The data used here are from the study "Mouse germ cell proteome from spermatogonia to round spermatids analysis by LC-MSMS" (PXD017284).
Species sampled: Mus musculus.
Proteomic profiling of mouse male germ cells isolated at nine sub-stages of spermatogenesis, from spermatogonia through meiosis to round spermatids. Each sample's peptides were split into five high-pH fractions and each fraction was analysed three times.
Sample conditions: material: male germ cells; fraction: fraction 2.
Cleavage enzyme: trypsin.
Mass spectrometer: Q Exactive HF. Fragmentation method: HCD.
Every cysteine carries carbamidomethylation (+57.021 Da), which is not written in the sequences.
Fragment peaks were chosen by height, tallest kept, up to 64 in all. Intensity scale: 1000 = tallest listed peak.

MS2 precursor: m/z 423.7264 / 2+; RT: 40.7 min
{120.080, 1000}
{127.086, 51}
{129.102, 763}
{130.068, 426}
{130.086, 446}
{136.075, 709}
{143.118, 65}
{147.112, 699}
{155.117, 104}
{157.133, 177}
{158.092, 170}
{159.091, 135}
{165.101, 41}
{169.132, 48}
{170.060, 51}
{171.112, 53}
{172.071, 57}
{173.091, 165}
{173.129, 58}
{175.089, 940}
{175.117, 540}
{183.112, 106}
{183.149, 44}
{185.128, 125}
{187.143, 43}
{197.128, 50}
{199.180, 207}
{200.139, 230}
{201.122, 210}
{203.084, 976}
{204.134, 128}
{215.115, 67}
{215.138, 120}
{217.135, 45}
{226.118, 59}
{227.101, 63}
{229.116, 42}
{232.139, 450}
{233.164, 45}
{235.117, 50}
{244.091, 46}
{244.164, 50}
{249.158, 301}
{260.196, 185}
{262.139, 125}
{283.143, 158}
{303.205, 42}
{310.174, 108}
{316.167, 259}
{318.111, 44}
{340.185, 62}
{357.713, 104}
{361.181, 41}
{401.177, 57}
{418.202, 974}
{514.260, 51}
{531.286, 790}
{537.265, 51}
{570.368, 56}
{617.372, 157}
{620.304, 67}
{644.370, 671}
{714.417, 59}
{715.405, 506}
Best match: MALLGEGR [confident]
Explained intensity: 47%
Bond coverage: 7 of 7
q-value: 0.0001
Protein match: Transcriptional activator GLI3 (Gli3, Q61602)
Protein positions: 957-964
Protein's organism: Mus musculus
Precursor neutral mass: 845.438 Da
Order taken from the database: none
Annotated peaks:
{120.080, 1000} ?
{127.086, 51} ?
{129.102, 763} ?
{130.068, 426} ?
{130.086, 446} ?
{136.075, 709} ?
{143.118, 65} int. LG-CO
{147.112, 699} ?
{155.117, 104} ?
{157.133, 177} int. AL-CO
{158.092, 170} y1-NH3
{159.091, 135} ?
{165.101, 41} ?
{169.132, 48} ?
{170.060, 51} ?
{171.112, 53} int. LG
{172.071, 57} ?
{173.091, 165} ?
{173.129, 58} ?
{175.089, 940} a2
{175.117, 540} y1
{183.112, 106} ?
{183.149, 44} ?
{185.128, 125} int. AL
{187.143, 43} ?
{197.128, 50} ?
{199.180, 207} ?
{200.139, 230} ?
{201.122, 210} ?
{203.084, 976} b2
{204.134, 128} ?
{215.115, 67} y2-NH3
{215.138, 120} ?
{217.135, 45} ?
{226.118, 59} ?
{227.101, 63} ?
{229.116, 42} ?
{232.139, 450} y2
{233.164, 45} ?
{235.117, 50} ?
{244.091, 46} int. GEG
{244.164, 50} ?
{249.158, 301} ?
{260.196, 185} ?
{262.139, 125} ?
{283.143, 158} ?
{303.205, 42} ?
{310.174, 108} ?
{316.167, 259} b3
{318.111, 44} ?
{340.185, 62} ?
{357.713, 104} ?
{361.181, 41} y3
{401.177, 57} y4-NH3
{418.202, 974} y4
{514.260, 51} y5-NH3
{531.286, 790} y5
{537.265, 51} ?
{570.368, 56} ?
{617.372, 157} ?
{620.304, 67} ?
{644.370, 671} y6
{714.417, 59} ?
{715.405, 506} y7